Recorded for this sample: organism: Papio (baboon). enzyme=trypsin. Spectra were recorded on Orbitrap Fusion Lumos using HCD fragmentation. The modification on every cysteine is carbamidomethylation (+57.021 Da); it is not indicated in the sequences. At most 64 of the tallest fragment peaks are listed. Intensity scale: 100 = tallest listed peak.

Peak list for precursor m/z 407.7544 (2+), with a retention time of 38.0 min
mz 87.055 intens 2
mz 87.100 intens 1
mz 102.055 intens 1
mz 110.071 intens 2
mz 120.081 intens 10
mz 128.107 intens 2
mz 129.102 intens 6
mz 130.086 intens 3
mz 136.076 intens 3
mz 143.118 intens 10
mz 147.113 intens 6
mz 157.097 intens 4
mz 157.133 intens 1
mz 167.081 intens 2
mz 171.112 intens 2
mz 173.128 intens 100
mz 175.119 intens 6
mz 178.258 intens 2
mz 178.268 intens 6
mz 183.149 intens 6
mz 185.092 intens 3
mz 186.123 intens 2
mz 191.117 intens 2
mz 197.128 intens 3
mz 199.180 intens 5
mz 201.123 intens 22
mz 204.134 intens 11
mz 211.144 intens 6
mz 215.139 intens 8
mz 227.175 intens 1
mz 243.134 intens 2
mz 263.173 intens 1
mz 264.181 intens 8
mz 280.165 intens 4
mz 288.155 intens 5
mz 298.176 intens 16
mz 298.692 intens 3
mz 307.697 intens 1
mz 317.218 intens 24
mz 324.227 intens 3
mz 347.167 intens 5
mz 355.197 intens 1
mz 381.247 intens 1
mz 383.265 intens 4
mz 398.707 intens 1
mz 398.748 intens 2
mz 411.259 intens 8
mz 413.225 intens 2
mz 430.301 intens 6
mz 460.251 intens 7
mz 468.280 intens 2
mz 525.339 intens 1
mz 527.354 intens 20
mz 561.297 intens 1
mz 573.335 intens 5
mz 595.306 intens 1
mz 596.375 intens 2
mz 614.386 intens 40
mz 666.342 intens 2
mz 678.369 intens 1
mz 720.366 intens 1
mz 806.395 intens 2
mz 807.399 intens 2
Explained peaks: y1 +K 147.113 | y2 +G 204.134 | y3 +I 317.218 | y4 +I 430.301 | y5 +P 527.354 | y5^2 264.181 | y6 +S 614.386 | y6^2 307.697 | b2 +SL 201.123 | b3 +S 288.155 | y1-18 129.102 | y1-17 130.086 | y2-18 186.123 | y6-18 596.375 | y6-18^2 298.692 | a2 173.128 | precursor-18^2 398.748 | internal IG-28 143.118 | internal SP-28 157.097 | internal SP-18 167.081 | internal IG 171.112 | internal PI-28 183.149 | internal SP 185.092 | internal II-28 199.180 | internal PI 211.144 | internal II 227.175 | internal LSP-18 280.165 | internal LSP 298.176 | internal PII 324.227 | internal PIIG 381.247 | internal LSPI 411.259
Assignment: SLSPIIGK - near certain
Mods: none
Formula: C37H67N9O11
Calculated monoisotopic mass: 813.4960 Da
Share of listed intensity explained: 78%
Cleavages seen: 6 of 7
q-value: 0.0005
From protein: Erythrocyte membrane protein band 4.1 like 1 (EPB41L1, A0A2I3M5V1)
Position in protein: 1460-1467
Observed mass: 813.494 Da
Residues the ladder does not order: S1-L2